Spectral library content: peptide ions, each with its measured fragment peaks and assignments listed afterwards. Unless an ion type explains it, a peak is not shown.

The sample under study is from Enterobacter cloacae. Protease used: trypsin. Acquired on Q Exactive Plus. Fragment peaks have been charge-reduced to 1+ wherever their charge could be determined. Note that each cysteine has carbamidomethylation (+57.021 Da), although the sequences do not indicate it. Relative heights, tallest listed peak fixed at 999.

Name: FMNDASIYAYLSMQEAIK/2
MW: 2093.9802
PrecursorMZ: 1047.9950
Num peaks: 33
147.113 51 y1
201.124 31 internal SI
230.079 100 internal ND
246.091 29 internal MN
251.123 234 a2
279.119 87 b2
301.115 142 internal NDA
329.148 57 internal QEA
331.236 59 y3
361.119 100 internal MND
388.148 54 internal NDAS
393.162 60 b3
432.158 44 internal MNDA
435.227 29 internal ASIY
460.280 77 y4
508.188 165 b4
551.233 27 a5
579.230 33 b5
588.342 103 y5
648.240 84 b6-H2O
719.379 152 y6
761.339 29 b7-H2O
806.412 454 y7
919.496 259 y8
1064.544 72 y9-H2O
1082.559 486 y9
1153.598 522 y10
1316.663 999 y11
1429.735 160 y12
1516.778 463 y13
1587.818 63 y14
1702.848 66 y15
1816.904 34 y16
Confidence: 99%

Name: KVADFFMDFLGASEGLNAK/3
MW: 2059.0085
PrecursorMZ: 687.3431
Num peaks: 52
143.118 24 internal VA-CO
147.113 47 y1
159.077 25 internal AS
171.113 46 internal VA
187.072 17 internal AD
189.087 26 internal SE-CO
199.072 22 internal SE-H2O
200.140 17 y2-H2O
201.123 17 y2-NH3
216.098 20 internal GAS
217.082 33 internal SE
218.150 56 y2
228.135 19 internal LN
235.108 47 internal DF-CO
247.075 54 internal MD
263.103 32 internal DF
267.151 26 internal FF-CO
285.157 20 internal GLN
295.145 23 internal FF
299.209 24 b3
315.167 54 y3-NH3
332.194 173 y3
334.140 25 internal ADF
394.144 71 internal FMD
410.169 21 internal DFF
414.238 62 b4
445.279 43 y4
481.213 24 internal ADFF
502.300 289 y5
541.211 34 internal DFFM
543.289 24 b5-H2O
561.305 95 b5
631.343 174 y6
680.380 29 a6
708.373 212 b6
718.374 402 y7
771.400 27 y8-H2O
789.412 182 y8
828.425 54 y9-H2O
839.413 99 b7
846.433 999 y9
936.434 21 b8-H2O
937.418 16 b8-NH3
954.439 714 b8
959.518 133 y10
1073.514 63 a9
1083.495 40 b9-H2O
1101.508 492 b9
1106.577 26 y11
1214.583 20 b10
1221.604 17 y12
1271.613 30 b11
Confidence: 99%

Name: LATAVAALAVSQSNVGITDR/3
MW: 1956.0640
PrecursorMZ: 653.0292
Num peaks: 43
143.118 80 internal AV-CO
157.134 177 a2
169.098 38 internal VS-H2O
171.113 71 internal AV
173.092 64 internal AT
175.120 341 y1
185.129 227 b2
187.108 37 internal VS
202.083 51 internal SN
216.099 127 internal SQ
242.150 91 internal AVA
256.166 125 internal AAL
268.167 71 b3-H2O
272.161 44 internal TAV
286.176 68 b3
327.204 115 internal AALA
339.204 71 b4-H2O
343.200 53 internal ATAV
355.233 69 internal VAAL
357.215 58 b4
391.195 209 y3
438.273 48 b5-H2O
504.282 89 y4
509.311 82 b6-H2O
527.320 98 b6
561.301 999 y5
580.349 197 b7-H2O
598.358 174 b7
643.347 41 y6-NH3
660.369 151 y6
693.429 112 b8-H2O
711.445 129 b8
757.380 43 y7-NH3
764.470 143 b9-H2O
774.414 359 y7
782.481 159 b9
844.425 65 y8-NH3
861.445 646 y8
989.503 207 y9
1058.528 60 y10-H2O
1059.511 93 y10-NH3
1076.539 710 y10
1175.601 116 y11
Confidence: 99%